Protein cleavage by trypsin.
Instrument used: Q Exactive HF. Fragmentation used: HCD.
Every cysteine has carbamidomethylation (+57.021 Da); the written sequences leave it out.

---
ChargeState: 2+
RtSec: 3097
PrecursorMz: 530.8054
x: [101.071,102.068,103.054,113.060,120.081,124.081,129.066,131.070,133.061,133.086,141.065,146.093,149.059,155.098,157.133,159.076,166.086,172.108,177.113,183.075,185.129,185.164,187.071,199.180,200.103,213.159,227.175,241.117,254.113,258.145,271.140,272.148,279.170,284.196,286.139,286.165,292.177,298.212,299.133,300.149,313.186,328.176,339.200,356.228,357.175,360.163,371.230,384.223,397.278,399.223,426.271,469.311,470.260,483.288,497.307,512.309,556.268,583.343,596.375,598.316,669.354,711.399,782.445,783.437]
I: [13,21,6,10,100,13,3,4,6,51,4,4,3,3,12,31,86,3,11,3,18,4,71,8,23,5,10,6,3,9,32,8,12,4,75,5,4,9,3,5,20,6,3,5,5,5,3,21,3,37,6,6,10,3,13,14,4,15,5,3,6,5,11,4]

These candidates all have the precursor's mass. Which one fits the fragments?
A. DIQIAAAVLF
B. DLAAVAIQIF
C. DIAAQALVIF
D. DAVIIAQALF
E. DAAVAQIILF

Chosen: D (DAVIIAQALF). In terms of matched b and y ions, the counts are 5 for A, 4 for B, 3 for C, 9 for D and 7 for E.

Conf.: 0.99
Peaks accounted for: {"101.071": "imm(Q)", "120.081": "imm(F)", "157.133": "int. IA-CO", "159.076": "a2", "166.086": "y1", "172.108": "int. AQ-CO", "185.129": "int. IA", "185.164": "int. VI-CO", "187.071": "b2", "199.180": "int. II-CO", "200.103": "int. AQ", "213.159": "int. VI", "227.175": "int. II", "258.145": "a3", "271.140": "int. AQA", "279.170": "y2", "284.196": "int. AVI", "286.139": "b3", "298.212": "int. IIA", "313.186": "int. IAQ", "371.230": "a4", "384.223": "int. IAQA", "397.278": "int. AVII", "399.223": "b4", "426.271": "int. IIAQ", "512.309": "b5", "583.343": "b6", "711.399": "b7", "782.445": "b8"}